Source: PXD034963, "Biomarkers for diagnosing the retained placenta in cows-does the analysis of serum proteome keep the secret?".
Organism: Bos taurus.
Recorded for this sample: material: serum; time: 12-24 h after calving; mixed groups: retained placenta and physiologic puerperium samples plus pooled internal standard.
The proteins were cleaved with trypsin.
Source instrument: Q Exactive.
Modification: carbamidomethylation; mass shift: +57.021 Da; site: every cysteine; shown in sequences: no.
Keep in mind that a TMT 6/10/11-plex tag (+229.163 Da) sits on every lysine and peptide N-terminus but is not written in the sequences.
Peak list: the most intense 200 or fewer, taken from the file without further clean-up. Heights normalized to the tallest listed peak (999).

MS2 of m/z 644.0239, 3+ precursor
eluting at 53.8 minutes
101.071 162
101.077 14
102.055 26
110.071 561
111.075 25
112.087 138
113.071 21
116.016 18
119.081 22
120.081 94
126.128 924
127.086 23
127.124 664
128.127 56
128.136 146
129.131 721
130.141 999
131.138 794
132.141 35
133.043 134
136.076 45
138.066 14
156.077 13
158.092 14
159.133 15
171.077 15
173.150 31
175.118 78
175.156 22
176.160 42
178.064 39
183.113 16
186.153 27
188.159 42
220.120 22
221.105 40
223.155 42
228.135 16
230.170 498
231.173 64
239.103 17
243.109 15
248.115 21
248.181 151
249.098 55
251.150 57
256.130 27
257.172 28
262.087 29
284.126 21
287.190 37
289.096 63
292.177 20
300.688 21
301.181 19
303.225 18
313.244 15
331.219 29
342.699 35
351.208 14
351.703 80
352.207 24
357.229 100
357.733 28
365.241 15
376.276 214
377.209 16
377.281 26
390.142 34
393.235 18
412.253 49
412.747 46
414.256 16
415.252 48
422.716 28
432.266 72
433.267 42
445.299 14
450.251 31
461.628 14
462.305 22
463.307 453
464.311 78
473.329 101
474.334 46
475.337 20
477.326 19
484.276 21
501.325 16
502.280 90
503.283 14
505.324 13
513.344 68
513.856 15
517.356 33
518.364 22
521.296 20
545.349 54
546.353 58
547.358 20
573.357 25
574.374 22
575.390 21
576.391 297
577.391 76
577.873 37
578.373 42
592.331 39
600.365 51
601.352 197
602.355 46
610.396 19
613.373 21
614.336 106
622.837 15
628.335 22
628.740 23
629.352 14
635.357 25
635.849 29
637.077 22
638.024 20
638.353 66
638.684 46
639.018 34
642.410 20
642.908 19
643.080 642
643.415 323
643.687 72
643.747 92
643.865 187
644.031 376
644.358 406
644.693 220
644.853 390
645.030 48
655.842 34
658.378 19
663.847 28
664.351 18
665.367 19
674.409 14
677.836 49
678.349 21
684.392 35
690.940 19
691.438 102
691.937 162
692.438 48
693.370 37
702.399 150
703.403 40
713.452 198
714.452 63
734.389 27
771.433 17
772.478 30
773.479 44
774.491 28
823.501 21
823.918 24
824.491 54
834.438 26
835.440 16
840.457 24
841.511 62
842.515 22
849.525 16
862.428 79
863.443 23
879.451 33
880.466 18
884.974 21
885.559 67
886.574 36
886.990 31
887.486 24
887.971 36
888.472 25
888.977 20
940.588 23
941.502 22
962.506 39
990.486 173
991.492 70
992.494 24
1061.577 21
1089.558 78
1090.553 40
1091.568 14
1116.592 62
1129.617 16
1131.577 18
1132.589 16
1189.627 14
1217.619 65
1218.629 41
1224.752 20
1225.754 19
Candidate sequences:
#1 GQSVTCQVQHLSK (firm, 99%)
Mods: only the fixed ones
Calculated monoisotopic mass: 1929.0508 Da
Precursor error: -0.5 ppm
Share of listed intensity explained: 58%
Bond coverage: 12 of 12
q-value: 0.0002
Measured neutral mass: 1929.050 Da
Fragment assignments:
- 376.276: y1
- 463.307: y2
- 576.391: y3
- 713.452: y4
- 357.229: y4++
- 841.511: y5
- 940.588: y6
- 665.367: y9++
- 287.190: b1
- 415.252: b2
- 502.280: b3
- 601.352: b4
- 702.399: b5
- 862.428: b6
- 990.486: b7
- 1089.558: b8
- 1217.619: b9
- 677.836: b10++
- 734.389: b11++
- 445.299: y2-H2O
- 223.155: y2-H2O++
- 823.501: y5-H2O
- 824.491: y5-NH3
- 412.253: y5-H2O++
- 412.747: y5-NH3++
- 484.276: b3-H2O
- 684.392: b5-H2O
- 573.357: a4
- 674.409: a5
- 834.438: a6
- 1189.627: a9
- 638.024: p-H2O+++
- 638.353: p-NH3+++
- 228.135: int QV
- 251.150: int HL
- 262.087: int TC
- 289.096: int CQ
- 390.142: int TCQ
- 101.071: Imm-Q
- 110.071: Imm-H
- 133.043: Imm-C(cam)
- 230.170: intact tag
- 126.128: reporter
- 127.124: reporter
- 128.127: reporter
- 128.136: reporter
- 129.131: reporter
- 130.141: reporter
- 131.138: reporter
- 111.075: Imm-H iso1
- 132.141: reporter iso1
- 231.173: intact tag iso1
- 357.733: y4++ iso1
- 377.281: y1 iso1
- 464.311: y2 iso1
- 503.283: b3 iso1
- 577.391: y3 iso1
- 602.355: b4 iso1
- 638.684: p-NH3+++ iso1
- 639.018: p-NH3+++ iso2
- 703.403: b5 iso1
- 714.452: y4 iso1
- 835.440: a6 iso1
- 842.515: y5 iso1
- 991.492: b7 iso1
- 992.494: b7 iso2
- 1090.553: b8 iso1
- 1218.629: b9 iso1